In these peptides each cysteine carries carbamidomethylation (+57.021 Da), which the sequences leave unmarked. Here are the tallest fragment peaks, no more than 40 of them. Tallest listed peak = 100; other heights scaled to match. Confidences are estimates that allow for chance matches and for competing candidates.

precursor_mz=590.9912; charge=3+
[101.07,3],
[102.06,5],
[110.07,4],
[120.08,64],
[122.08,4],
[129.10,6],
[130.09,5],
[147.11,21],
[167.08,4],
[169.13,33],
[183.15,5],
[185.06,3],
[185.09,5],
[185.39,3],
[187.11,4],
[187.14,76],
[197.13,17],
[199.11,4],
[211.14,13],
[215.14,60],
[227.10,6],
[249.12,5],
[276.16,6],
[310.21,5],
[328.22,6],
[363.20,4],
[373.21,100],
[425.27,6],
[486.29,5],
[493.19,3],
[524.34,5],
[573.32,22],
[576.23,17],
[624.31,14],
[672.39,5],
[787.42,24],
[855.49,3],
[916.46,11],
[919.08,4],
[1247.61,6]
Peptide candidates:
1. TLLPVPSFEDVSIPEK, 99%
Measured neutral mass: 1769.952 Da
Stretches of unproven order: T1-L2, P6-F8
Ions assigned:
- y1, 147.11
- y2, 276.16
- y3, 373.21
- y3^2, 187.11
- y4, 486.29
- y5, 573.32
- y6, 672.39
- y7, 787.42
- y8, 916.46
- y11, 1247.61
- y11^2, 624.31
- b2, 215.14
- b3, 328.22
- b4, 425.27
- b5, 524.34
- b8, 855.49
- y1-H2O, 129.10
- y1-NH3, 130.09
- b2-H2O, 197.13
- b3-H2O, 310.21
- a2, 187.14
- PS-H2O internal, 167.08
- LP-CO internal, 183.15
- PS internal, 185.09
- LP internal, 211.14
- PE internal, 227.10
- PSFED internal, 576.23
- E immonium, 102.06
- F immonium, 120.08

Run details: Taxonomy: Homo sapiens. The sample: method: Q Exactive, LC-MS/MS. The digestion used trypsin. Fragmentation by HCD.